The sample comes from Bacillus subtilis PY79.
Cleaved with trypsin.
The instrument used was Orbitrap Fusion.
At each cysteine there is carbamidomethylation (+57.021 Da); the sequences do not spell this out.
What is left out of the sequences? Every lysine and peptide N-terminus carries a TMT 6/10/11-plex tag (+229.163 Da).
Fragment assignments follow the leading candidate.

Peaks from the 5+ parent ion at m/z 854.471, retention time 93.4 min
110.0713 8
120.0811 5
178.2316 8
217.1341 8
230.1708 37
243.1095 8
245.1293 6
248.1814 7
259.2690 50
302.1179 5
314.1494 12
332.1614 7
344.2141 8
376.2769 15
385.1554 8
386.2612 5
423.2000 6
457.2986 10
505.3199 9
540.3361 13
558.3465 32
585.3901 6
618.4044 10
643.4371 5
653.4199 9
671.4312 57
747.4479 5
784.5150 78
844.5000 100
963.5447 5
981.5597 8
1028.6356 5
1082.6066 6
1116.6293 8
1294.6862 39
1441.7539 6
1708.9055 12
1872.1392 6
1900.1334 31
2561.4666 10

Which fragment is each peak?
[(844.5000, "y5"), (784.5150, "b5"), (671.4312, "b4"), (1294.6862, "y9"), (230.1708, "tag ion"), (558.3465, "b3"), (1900.1334, "b13"), (376.2769, "y1"), (540.3361, "b3-H2O"), (314.1494, "AGNA internal"), (457.2986, "b2"), (618.4044, "y3"), (653.4199, "b4-H2O"), (505.3199, "y2"), (217.1341, "PF-CO internal"), (344.2141, "b1"), (981.5597, "y6"), (243.1095, "AGN internal"), (110.0713, "H immonium"), (332.1614, "PFS internal"), (1082.6066, "y7"), (585.3901, "NIK internal"), (1872.1392, "a13"), (1441.7539, "y10"), (245.1293, "PF internal"), (643.4371, "a4"), (963.5447, "y6-H2O"), (302.1179, "PGM[+15.9949] internal"), (1028.6356, "b7"), (747.4479, "y4"), (120.0811, "F immonium")]

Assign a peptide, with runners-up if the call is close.
NITILPFSAENIKPGM[+15.9949]TVIAGNAFPDTHPEIEK
Confidence: high
Could also be: none in contention

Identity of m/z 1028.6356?
What appears at m/z 1028.6356 is b7, namely the first 7 residues (NITILPF), charge 1+.